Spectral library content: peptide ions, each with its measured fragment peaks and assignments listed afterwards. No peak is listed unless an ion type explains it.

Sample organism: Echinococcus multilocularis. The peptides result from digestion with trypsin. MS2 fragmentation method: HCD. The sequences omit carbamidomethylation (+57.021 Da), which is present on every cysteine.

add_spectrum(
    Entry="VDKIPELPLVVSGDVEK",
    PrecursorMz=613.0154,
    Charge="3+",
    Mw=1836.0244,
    mz_array=[129.102,130.086,147.113,197.093,258.144,260.088,276.156,340.187,359.157,375.224,456.279,547.272,634.303,682.378,733.372,795.462,803.458,832.443,945.517,1005.593,1042.581],
    intensity_array=[84.8,23.6,42.8,29.7,23.7,18.7,26.0,36.0,18.3,25.9,27.4,38.7,84.1,37.8,100.0,43.6,98.0,78.7,23.3,25.9,21.0],
    assignment=["y(1)-H2O","y(1)-NH3","y(1)","b(2)-H2O","y(2)-H2O","internal-SGD","y(2)","internal-IPE","internal-VSGD","y(3)","b(4)","y(5)","y(6)","b(6)","y(7)","b(7)","y(15)-NH3++","y(8)","y(9)","b(9)","y(10)"]
)
Estimated probability: 99%

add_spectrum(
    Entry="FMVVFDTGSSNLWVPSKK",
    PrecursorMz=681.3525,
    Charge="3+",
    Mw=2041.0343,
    mz_array=[147.113,159.078,159.092,171.149,185.092,199.146,216.135,219.150,231.116,235.109,247.144,251.121,263.102,275.209,279.116,313.186,362.172,362.241,364.150,378.185,441.279,459.292,558.362,652.350,744.442,971.558,1058.599,1145.638,1202.660,1418.725],
    intensity_array=[9.6,4.0,13.4,22.3,4.8,15.2,8.4,12.7,6.1,5.4,5.3,86.1,8.6,7.2,62.3,17.3,4.6,7.1,4.9,17.8,9.7,100.0,19.5,5.0,15.0,4.0,5.2,4.4,9.0,4.3],
    assignment=["y(1)","internal-TG","imm. W","internal-VV-CO","internal-PS","internal-VV","internal-SK","internal-VF-CO","internal-MV","internal-FD-CO","internal-VF","a(2)","internal-FD","y(2)","b(2)","internal-PSK","internal-VFD","y(3)","internal-FDT","b(3)","y(4)-H2O","y(4)","y(5)","y(12)++","y(6)","y(8)","y(9)","y(10)","y(11)","y(13)"]
)
Estimated probability: 99%

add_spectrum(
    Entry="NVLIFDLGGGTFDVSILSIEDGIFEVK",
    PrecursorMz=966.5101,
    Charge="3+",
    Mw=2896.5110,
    mz_array=[214.118,246.181,286.141,299.209,327.202,357.213,375.224,376.185,421.173,440.288,489.269,522.291,692.403,702.380,798.445,807.418,815.465,936.468,1049.538,1136.579,1249.678,1449.773],
    intensity_array=[61.3,31.0,8.8,16.4,100.0,21.0,12.6,10.9,10.0,31.0,15.1,43.2,39.5,8.9,10.8,24.7,9.9,41.6,19.0,56.2,31.2,11.8],
    assignment=["b(2)","y(2)","internal-DLG","a(3)","b(3)","y(3)-H2O","y(3)","internal-IFD","internal-GTFD","b(4)","internal-LIFD","y(4)","y(6)","b(6)","b(7)-NH3","y(7)","b(7)","y(8)","y(9)","y(10)","y(11)","y(13)"]
)
Estimated probability: 99%